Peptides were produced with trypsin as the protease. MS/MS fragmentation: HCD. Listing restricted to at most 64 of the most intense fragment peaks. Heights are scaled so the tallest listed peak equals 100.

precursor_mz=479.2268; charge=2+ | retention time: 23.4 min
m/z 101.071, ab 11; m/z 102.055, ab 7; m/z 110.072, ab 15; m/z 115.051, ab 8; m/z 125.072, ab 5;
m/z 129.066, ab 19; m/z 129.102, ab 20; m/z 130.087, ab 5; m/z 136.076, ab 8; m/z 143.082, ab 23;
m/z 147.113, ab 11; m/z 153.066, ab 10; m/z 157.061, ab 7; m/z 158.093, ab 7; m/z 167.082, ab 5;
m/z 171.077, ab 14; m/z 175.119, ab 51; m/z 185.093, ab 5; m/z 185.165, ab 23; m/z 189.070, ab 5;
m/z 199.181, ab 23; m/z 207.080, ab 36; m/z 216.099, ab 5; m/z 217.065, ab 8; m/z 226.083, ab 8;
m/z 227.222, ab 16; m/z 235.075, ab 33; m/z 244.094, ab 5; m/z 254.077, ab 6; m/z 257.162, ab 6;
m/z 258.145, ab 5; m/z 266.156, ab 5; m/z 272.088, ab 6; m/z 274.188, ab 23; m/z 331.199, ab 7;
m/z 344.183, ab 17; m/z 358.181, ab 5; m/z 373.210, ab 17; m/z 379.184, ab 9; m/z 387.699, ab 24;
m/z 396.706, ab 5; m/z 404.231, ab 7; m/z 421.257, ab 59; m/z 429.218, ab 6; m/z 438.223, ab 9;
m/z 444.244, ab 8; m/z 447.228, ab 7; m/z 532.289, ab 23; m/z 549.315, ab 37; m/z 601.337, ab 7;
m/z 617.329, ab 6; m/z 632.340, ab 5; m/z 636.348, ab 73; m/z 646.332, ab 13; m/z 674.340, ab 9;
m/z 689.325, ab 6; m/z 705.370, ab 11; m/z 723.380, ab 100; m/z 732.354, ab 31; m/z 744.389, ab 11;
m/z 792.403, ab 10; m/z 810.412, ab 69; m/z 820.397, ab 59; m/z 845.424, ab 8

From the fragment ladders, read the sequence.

The precursor m/z of 479.2268 at charge 2+ translates to a neutral mass of 956.439 Da.

y-ion series, C-terminus onward, starting at 19.018 (water plus a proton):
y1 175.119: +156.101 = R
y2 274.188: +99.069 = V
y3 421.257: +147.069 = F
y4 549.315: +128.058 = Q
y5 636.348: +87.033 = S
y6 723.380: +87.032 = S
y7 810.412: +87.032 = S
Last y ion to MH+: 147.03 = M(+15.99)

M(ox)SSSQFVR, calculated mass 956.439 Da, is the peptide that was matched.

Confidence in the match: secure
Peak labels: 101.07 is immonium Q; 158.09 is y(1)-NH3+; 171.08 is b(2)-CH4SO+; 175.12 is y(1)+; 207.08 is a(2)+; 216.10 is int. SQ; 217.07 is b(2)-H2O+; 235.08 is b(2)+; 257.16 is y(2)-NH3+; 274.19 is y(2)+; 396.71 is y(7)-H2O++; 404.23 is y(3)-NH3+; 421.26 is y(3)+; 447.23 is parent-CH4SO++; 532.29 is y(4)-NH3+; 549.32 is y(4)+; 636.35 is y(5)+; 705.37 is y(6)-H2O+; 723.38 is y(6)+; 792.40 is y(7)-H2O+; 810.41 is y(7)+